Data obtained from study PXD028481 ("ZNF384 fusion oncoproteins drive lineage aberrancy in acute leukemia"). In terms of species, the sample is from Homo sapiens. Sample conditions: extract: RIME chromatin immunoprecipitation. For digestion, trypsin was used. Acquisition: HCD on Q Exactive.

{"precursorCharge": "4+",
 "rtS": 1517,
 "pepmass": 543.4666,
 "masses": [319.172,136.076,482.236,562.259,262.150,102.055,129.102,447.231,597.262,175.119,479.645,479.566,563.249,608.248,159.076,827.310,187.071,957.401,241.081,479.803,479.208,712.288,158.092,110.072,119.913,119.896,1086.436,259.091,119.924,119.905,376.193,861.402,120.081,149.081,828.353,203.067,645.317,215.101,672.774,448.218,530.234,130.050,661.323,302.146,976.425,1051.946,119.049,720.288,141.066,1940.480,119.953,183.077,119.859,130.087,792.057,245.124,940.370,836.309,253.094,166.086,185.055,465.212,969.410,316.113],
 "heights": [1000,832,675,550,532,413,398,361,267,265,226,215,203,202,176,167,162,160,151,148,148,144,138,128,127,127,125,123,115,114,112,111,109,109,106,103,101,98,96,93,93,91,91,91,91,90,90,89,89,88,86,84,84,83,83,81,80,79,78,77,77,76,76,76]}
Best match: KFNHDGEEEEEDDDYGSR
Probability correct: 0.99
Lower-ranked matches: none close
Formula: C88H123N25O40; Monoisotopic mass: 2169.8359 Da; Mass error: +0.6 ppm; Share of listed intensity explained: 58%; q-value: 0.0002; From protein: Zinc finger CCCH domain-containing protein 14 (ZC3H14, Q6PJT7); Location: 307-324; Species: Homo sapiens; Precursor neutral mass: 2169.837 Da
Marked peaks:
mz,ion
102.055,immonium E
110.072,immonium H
120.081,immonium F
136.076,immonium Y
158.092,y1-NH3
159.076,int GE-CO
175.119,y1
187.071,int GE
241.081,int EE-H2O
245.124,y2-NH3
253.094,int HD
259.091,int EE
262.150,y2
302.146,y3-NH3
316.113,int GEE
319.172,y3
465.212,y4-NH3
479.208,b8^2+
482.236,y4
597.262,y5
608.248,b10^2+
672.774,b11^2+
712.288,y6
827.310,y7
828.353,b7
836.309,b14-H2O^2+
940.370,b8-NH3
957.401,b8
1086.436,b9